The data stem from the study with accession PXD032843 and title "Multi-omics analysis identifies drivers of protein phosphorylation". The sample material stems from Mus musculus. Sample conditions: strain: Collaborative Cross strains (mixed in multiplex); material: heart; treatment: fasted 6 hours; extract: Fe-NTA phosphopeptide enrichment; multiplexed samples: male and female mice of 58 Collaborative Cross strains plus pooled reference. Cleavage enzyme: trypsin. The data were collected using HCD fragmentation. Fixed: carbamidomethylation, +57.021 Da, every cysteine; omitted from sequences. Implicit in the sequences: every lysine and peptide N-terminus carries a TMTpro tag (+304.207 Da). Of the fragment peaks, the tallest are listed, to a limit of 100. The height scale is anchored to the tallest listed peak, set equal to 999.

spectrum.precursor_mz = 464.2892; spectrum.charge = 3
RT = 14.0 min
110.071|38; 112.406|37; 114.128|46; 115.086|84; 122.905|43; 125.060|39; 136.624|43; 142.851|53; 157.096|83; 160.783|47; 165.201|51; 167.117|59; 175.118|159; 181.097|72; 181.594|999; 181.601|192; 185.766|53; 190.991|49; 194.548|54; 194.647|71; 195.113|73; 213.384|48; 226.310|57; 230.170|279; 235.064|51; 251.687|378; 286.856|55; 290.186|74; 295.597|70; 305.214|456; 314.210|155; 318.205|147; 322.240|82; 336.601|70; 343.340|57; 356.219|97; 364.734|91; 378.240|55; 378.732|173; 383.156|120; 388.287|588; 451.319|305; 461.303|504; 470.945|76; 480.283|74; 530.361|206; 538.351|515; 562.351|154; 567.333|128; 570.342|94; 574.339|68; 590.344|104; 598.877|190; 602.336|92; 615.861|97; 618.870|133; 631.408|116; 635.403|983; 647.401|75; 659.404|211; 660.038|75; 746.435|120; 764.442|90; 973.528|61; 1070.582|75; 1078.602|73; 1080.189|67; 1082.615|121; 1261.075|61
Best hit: SAVPPPSK (confident)
Calculated monoisotopic mass: 1389.8477 Da | Mass error: -1.4 ppm | Intensity explained: 28% | Cleavages seen: 5 of 7 | Protein: Coiled-coil domain-containing protein 187 (Ccdc187, Q8C5V8)
Assigned peaks: [(451.319, "y1 +K"), (538.351, "y2 +S"), (635.403, "y3 +P"), (318.205, "y3++"), (562.351, "b3 +SAV"), (659.404, "b4 +P"), (631.408, "a4"), (305.214, "tag ion")]